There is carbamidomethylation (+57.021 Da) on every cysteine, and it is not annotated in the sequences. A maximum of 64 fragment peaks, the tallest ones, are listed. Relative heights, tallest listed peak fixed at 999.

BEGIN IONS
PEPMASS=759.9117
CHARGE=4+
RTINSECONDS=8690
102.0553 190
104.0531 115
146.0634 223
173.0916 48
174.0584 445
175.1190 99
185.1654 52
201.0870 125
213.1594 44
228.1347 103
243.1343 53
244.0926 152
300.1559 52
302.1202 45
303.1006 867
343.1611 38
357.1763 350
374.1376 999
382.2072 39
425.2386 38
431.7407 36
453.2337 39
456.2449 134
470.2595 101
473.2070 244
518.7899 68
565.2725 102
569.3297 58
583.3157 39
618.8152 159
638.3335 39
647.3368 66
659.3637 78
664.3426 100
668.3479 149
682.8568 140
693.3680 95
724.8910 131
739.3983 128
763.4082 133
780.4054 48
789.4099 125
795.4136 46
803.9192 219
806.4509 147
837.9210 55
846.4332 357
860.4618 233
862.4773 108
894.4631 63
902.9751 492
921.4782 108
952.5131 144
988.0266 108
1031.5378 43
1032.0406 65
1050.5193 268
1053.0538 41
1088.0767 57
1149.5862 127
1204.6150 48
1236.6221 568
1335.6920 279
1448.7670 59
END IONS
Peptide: HDLIGQVVLDNLLELAEQPPDRPLWR - very strong
Monoisotopic mass: 3035.6193 Da | Intensity explained: 20% | Order not shown by the fragments: H1-Q6, D10-L12, E17-Q18, P20-W25
Annotation: E immonium 102.0553, y(1) 175.1190, b(7)^2 382.2072, b(8)^2 431.7407, y(7)^2 470.2595, y(8)^2 518.7899, y(10)-H2O^2 638.3335, y(10)^2 647.3368, b(12)^2 659.3637, b(6) 664.3426, y(11)^2 682.8568, y(12)^2 739.3983, b(7) 763.4082, y(13)-NH3^2 795.4136, y(13)^2 803.9192, y(14)^2 860.4618, b(8) 862.4773, y(17)^2 1031.5378, y(17)^2+i 1032.0406, y(18)^2 1088.0767

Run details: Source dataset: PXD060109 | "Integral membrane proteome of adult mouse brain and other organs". The biological material was derived from Mus musculus. The sample: genotype: wild type; material: forebrain; extract: integral membrane fraction (carbonate-extracted); time: adult. The enzyme used for digestion was trypsin.